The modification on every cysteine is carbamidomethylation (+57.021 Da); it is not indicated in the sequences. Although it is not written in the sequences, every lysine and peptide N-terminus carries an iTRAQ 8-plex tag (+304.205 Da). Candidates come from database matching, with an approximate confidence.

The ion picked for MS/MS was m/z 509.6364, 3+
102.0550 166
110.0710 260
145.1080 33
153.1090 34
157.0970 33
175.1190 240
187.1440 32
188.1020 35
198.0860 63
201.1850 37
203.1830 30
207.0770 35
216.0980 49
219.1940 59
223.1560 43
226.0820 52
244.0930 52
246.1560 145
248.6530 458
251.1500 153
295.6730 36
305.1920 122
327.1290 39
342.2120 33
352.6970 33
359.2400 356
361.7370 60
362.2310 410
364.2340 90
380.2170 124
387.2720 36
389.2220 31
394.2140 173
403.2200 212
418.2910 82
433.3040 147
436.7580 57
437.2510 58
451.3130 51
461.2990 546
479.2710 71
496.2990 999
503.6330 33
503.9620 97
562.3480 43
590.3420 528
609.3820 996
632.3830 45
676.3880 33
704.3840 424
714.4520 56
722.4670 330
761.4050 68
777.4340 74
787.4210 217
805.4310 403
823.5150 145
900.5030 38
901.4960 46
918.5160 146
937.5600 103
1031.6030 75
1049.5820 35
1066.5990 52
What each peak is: 175.1190: y1+ +R; 246.1560: y2+ +A; 359.2400: y3+ +L; 496.2990: y4+ +H; 248.6530: y4++; 609.3820: y5+ +L; 305.1920: y5++; 722.4670: y6+ +L; 361.7370: y6++; 823.5150: y7+ +T; 937.5600: y8+ +N; 1066.5990: y9+ +E; 362.2310: b1+ +G; 461.2990: b2+ +V; 590.3420: b3+ +E; 704.3840: b4+ +N; 805.4310: b5+ +T; 918.5160: b6+ +L; 1031.6030: b7+ +L; 342.2120: y3-NH3+; 479.2710: y4-NH3+; 1049.5820: y9-NH3+; 787.4210: b5-H2O+; 900.5030: b6-H2O+; 901.4960: b6-NH3+; 433.3040: a2+; 562.3480: a3+; 676.3880: a4+; 503.6330: precursor-H2O+++; 503.9620: precursor-NH3+++; 188.1020: int NT-CO; 198.0860: int NT-H2O; 216.0980: int NT; 223.1560: int LH-CO; 226.0820: int EN-H2O; 244.0930: int EN; 251.1500: int LH; 364.2340: int LLH; 102.0550: E immonium; 110.0710: H immonium
Call: GVENTLLHLAR
Reliability: near certain, 99%
Modifications: only the fixed ones; Elemental formula: C60[13C]7H115N20[15N]O19; Calculated monoisotopic mass: 1525.8883 Da; Error: -0.6 ppm; Source protein: Uncharacterized protein (PTTT1_LOCUS34382, A0A8J9SBF5); Location: 52-62; Organism: Phaeodactylum tricornutum

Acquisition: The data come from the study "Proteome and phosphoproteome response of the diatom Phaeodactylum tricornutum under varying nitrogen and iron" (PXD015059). The origin of the sample is Phaeodactylum tricornutum. Conditions of this sample: material: cells. The protease here was trypsin. Recorded on LTQ Orbitrap Velos.